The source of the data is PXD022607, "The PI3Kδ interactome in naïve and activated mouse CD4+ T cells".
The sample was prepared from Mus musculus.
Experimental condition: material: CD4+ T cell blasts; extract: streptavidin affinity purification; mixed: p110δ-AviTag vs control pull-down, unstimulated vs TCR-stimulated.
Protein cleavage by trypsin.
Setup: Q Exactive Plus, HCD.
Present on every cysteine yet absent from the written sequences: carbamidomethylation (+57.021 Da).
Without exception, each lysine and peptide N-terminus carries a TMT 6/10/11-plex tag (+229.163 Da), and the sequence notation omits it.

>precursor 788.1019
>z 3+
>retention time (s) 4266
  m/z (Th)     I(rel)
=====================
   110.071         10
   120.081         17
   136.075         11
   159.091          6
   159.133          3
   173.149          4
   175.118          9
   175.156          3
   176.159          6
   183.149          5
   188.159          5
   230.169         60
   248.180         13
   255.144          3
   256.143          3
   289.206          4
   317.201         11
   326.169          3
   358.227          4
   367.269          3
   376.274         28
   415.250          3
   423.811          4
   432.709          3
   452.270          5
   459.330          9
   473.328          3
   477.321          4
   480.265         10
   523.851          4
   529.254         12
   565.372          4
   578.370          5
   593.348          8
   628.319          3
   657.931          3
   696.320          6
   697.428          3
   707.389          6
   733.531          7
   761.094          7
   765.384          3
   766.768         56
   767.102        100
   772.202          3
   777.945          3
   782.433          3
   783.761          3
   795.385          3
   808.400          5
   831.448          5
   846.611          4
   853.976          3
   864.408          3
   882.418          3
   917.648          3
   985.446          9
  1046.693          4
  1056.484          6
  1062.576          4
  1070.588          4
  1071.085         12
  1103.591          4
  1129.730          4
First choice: SYLNM[+31.9898]DAIM[+15.9949]EAIKK
Reliability: probable, 90%
Mods: dioxidation on M5 and oxidation on M9
Molecular formula: C95[13C]12H179N20[15N]3O31S2
Calculated mass: 2361.2892 Da
Precursor mass error: -2.3 ppm
Intensity explained: 63%
Cleavages seen: 11 of 13
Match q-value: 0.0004
Taxon: Mus musculus
Fragment ions: 136.08 is immonium Y, 230.17 is whole tag, 289.21 is a1, 317.20 is b1, 367.27 is y2++, 376.27 is y1, 423.81 is y3++, 452.27 is a2, 459.33 is y4++, 480.27 is b2, 523.85 is y5++, 593.35 is b3, 707.39 is b4, 733.53 is y2, 766.77 is p-CH4SO+++, 767.10 is p-CH4SO+++ isotope, 782.43 is p-NH3+++, 846.61 is y3, 917.65 is y4, 985.45 is b6, 1046.69 is y5, 1056.48 is b7, 1129.73 is y6-CH4SO